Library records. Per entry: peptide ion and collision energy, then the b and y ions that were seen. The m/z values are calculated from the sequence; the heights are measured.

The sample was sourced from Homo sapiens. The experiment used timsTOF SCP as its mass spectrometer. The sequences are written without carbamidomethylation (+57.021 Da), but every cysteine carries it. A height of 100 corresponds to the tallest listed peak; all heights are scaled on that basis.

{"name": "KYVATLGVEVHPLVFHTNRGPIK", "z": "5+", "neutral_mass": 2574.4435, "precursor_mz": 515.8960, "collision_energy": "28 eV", "mass": [338.705,357.250,391.234,462.271,535.299,563.319,584.833,641.375,676.403,684.415,689.901,733.424,758.431,785.463,807.965,832.493,922.021,922.522,1069.590], "abundance": [72,46,48,78,57,52,25,100,39,32,73,45,36,52,15,36,36,30,13], "ion": ["b6++","y3","b3","b4","y9++","b5","y10++","y11++","b6","y6","y12++","b7","y13++","y7","y14++","b8","y16++","y8","y9"]}

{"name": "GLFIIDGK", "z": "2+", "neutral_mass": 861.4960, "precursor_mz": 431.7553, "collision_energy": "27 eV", "mass": [204.134,318.181,319.161,432.245,545.329,692.398,805.482], "abundance": [100,71,78,93,93,60,8], "ion": ["y2","b3","y3","y4","y5","y6","y7"]}

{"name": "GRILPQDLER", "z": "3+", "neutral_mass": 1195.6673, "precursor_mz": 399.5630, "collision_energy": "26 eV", "mass": [304.162,327.214,379.196,417.246,440.298,532.273,537.351,660.331,665.409,757.384,780.436], "abundance": [19,74,45,21,100,75,22,21,14,14,13], "ion": ["y2","b3","y6++","y3","b4","y4","b5","y5","b6","y6","b7"]}

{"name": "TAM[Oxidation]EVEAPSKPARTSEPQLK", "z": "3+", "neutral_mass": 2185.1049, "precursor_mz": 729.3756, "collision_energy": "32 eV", "mass": [449.170,485.308,548.238,677.281,701.383,719.904,748.318,819.944,851.409,869.478,899.936,934.000,1007.517], "abundance": [45,60,97,57,100,36,26,50,56,38,68,53,33], "ion": ["b4","y4","b5","b6","y6","y13++","b7","y15++","b16++","y16++","b17++","y17++","y18++"]}

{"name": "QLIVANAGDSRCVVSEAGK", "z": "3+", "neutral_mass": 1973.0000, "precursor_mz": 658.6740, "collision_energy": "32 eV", "mass": [242.150,295.661,355.234,404.214,491.246,546.777,590.314,604.290,632.801,643.320,668.320,710.420,725.341,760.860,810.394,866.936,885.944,923.478,1699.843], "abundance": [35,69,51,48,23,54,17,52,43,29,53,16,38,100,16,30,34,52,3], "ion": ["b2","y6++","b3","y4","y5","y10++","y6","y11++","y12++","b12++","y13++","b7","y14++","y15++","y16++","y17++","b17++","y18++","b16"]}

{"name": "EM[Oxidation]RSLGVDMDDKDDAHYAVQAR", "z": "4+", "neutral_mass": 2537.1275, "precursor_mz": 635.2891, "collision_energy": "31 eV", "mass": [374.215,422.725,433.186,452.713,458.243,473.283,515.757,518.234,544.320,573.270,633.302,637.318,690.324,694.831,707.383,752.345,754.821,789.392,817.865,844.442,847.853,875.378,904.419,915.480,916.383,1030.506,1145.533], "abundance": [30,55,61,39,47,20,4,51,77,56,33,32,42,14,100,47,41,84,80,16,40,74,64,26,27,23,9], "ion": ["y3","y7++","b3","b8++","y8++","y4","y9++","b9++","y5","y10++","b5","y11++","b6","y12++","y6","y13++","b13++","b7","y14++","y7","b15++","y15++","b8","y8","b16++","y9","y10"]}

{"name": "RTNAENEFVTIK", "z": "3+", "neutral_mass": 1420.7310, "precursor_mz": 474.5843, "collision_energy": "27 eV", "mass": [260.197,361.245,372.199,408.186,443.236,460.313,572.279,607.381,686.322,736.424,815.364,850.467], "abundance": [44,40,47,63,85,80,50,100,20,34,50,53], "ion": ["y2","y3","b3","b7++","b4","y4","b5","y5","b6","y6","b7","y7"]}

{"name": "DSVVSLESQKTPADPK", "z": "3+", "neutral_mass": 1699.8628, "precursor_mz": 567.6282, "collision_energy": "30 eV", "mass": [244.166,302.135,359.193,486.261,488.235,527.282,550.783,607.325,628.330,650.841,700.375,730.362,749.909,756.425,884.484,971.516,1100.558], "abundance": [45,47,33,90,17,58,33,55,26,100,75,31,35,24,23,25,40], "ion": ["y2","b3","y3","y9++","b5","y5","y10++","y11++","y6","y12++","y13++","b7","y14++","y7","y8","y9","y10"]}

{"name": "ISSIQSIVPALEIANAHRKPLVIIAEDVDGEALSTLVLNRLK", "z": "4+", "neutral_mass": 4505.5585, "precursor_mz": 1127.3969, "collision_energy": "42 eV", "mass": [288.155,401.239,529.298,616.330,729.414,828.483,871.986], "abundance": [60,49,64,26,25,42,100], "ion": ["b3","b4","b5","b6","b7","b8","y16++"]}